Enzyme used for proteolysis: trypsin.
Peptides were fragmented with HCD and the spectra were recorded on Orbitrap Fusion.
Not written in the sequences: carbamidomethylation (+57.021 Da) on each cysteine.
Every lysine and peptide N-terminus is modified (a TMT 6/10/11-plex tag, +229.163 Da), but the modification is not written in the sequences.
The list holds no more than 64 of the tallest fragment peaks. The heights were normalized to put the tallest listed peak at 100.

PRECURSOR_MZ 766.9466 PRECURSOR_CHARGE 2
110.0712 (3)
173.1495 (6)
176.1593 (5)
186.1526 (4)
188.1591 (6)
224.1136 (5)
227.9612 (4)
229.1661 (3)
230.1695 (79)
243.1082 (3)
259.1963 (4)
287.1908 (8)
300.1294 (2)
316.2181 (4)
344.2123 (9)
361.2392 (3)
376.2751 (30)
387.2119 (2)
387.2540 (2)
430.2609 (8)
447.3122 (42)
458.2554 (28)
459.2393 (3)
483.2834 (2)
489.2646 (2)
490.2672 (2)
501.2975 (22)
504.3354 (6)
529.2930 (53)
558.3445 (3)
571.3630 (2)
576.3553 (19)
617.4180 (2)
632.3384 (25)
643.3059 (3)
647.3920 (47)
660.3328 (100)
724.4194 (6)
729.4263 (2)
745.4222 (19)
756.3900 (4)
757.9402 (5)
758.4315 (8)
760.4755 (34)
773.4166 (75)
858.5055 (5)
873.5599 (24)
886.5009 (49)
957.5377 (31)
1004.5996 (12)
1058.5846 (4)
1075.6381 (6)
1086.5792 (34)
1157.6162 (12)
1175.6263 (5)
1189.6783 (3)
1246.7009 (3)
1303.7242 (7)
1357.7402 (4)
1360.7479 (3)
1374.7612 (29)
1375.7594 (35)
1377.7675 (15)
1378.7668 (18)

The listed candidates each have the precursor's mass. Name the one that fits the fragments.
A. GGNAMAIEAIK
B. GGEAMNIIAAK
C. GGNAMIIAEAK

Answer: C, GGNAMIIAEAK. Matched ions (b and y): 12 for A, 8 for B and 20 for C.

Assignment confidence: 0.99
Assignments:
* 230.17 = cleaved tag
* 243.11 = GNA internal
* 259.20 = a1
* 287.19 = b1
* 316.22 = a2
* 344.21 = b2
* 376.28 = y1
* 430.26 = a3
* 447.31 = y2
* 458.26 = b3
* 501.30 = a4
* 529.29 = b4
* 558.34 = y3-H2O
* 576.36 = y3
* 632.34 = a5
* 643.31 = b5-NH3
* 647.39 = y4
* 660.33 = b5
* 745.42 = a6
* 756.39 = b6-NH3
* 757.94 = parent-H2O^2+
* 758.43 = parent-NH3^2+
* 760.48 = y5
* 773.42 = b6
* 858.51 = a7
* 873.56 = y6
* 886.50 = b7
* 957.54 = b8
* 1004.60 = y7
* 1058.58 = a9
* 1075.64 = y8
* 1086.58 = b9
* 1157.62 = b10
* 1189.68 = y9
* 1246.70 = y10